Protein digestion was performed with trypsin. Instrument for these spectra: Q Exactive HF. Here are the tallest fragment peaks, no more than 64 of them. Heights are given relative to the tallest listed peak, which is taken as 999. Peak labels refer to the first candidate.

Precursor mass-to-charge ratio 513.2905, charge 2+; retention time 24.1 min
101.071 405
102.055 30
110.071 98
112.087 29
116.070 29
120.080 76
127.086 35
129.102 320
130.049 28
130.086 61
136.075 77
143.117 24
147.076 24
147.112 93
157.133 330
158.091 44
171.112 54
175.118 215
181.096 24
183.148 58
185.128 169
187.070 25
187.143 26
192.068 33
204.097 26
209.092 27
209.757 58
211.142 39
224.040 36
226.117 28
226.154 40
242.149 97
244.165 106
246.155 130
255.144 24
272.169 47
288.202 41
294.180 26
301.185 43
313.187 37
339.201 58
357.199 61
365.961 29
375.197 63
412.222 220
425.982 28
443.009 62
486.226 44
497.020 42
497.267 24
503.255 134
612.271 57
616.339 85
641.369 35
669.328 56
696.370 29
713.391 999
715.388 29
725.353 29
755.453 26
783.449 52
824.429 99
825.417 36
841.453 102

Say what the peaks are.
101.071,imm Q
102.055,imm E
112.087,imm R-NH3
157.133,a2
158.091,y1-NH3
175.118,y1
183.148,int. PI-CO
185.128,b2
211.142,int. PI
226.117,int. QP
242.149,int. LQ
246.155,y2
313.187,b3
339.201,int. LQP
357.199,y6^2
375.197,y3
412.222,y7-H2O^2
486.226,y4-NH3
503.255,y4
616.339,y5
696.370,y6-NH3
713.391,y6
824.429,y7-NH3
841.453,y7

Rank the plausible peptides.
ALQPIQEAR
Chance of being right: 99%

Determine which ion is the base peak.
That's y6 at m/z 713.391, in other words the last 6 residues (PIQEAR), charge 1+.